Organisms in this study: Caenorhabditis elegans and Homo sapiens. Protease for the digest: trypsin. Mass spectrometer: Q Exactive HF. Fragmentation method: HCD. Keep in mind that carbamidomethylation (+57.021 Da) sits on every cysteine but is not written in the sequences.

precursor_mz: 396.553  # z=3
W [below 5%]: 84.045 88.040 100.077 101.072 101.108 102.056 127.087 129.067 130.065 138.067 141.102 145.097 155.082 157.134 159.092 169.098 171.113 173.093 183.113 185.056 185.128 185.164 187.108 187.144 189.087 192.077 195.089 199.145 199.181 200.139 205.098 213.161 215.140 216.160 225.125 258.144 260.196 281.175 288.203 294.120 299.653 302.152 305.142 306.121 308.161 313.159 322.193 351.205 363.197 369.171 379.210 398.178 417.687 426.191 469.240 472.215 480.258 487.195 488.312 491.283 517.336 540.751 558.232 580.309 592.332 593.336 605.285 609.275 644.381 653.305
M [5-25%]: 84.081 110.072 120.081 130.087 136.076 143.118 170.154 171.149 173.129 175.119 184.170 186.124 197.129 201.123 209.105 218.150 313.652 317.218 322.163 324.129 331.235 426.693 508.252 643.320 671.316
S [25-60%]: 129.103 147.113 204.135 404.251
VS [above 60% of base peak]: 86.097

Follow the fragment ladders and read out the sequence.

A neutral mass of 1186.637 Da follows from the precursor at m/z 396.553 with charge 3+.

We read the y series from the C-terminus, starting from water plus a proton (19.018):
y1 147.113: +128.095 = K
y2 204.135: +57.022 = G
y3 317.218: +113.083 = L/I
y4 404.251: +87.033 = S
y5 517.336: +113.085 = L/I
Gap from the last y ion to MH+: 670.31 = a gap of unknown composition

Start at 1.007 (a proton) and follow the b series from the N-terminus:
b2 185.128: +184.121 = perhaps A + L/I (order unknown)
b4 379.210: +194.082 = perhaps G + H (order unknown)
b5 508.252: +129.042 = E
b6 671.316: +163.064 = Y

So far the sequence reads [184.121 Da][194.082 Da]EYLSLGK, with masses in place of the unread parts. I and L are not distinguished.

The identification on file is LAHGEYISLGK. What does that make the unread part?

LA weighs 184.121, for the gap of 184.121.
HG weighs 194.080, for the gap of 194.082.
Peptide mass: 1186.635 Da (calculated).

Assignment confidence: 99%
Explained peaks: 84.05 [imm(E-18)], 84.08 [imm(K-17)], 86.10 [imm(L/I)], 101.11 [imm(K)], 102.06 [imm(E)], 110.07 [imm(H)], 129.10 [y1-18], 130.09 [y1-17], 136.08 [imm(Y)], 143.12 [LG-28 internal], 147.11 [y1], 157.13 [a2], 171.11 [LG internal], 173.13 [IS-28 internal], 183.11 [IS-18 internal], 185.13 [b2], 186.12 [y2-18], 187.11 [y2-17], 195.09 [HG internal], 201.12 [IS internal], 204.14 [y2], 209.11 [AH internal], 258.14 [SLG internal], 306.12 [HGE-18 internal], 317.22 [y3], 324.13 [HGE internal], 379.21 [b4], 404.25 [y4], 480.26 [a5], 487.20 [HGEY internal], 508.25 [b5], 517.34 [y5], 643.32 [a6], 653.31 [b6-18], 671.32 [b6]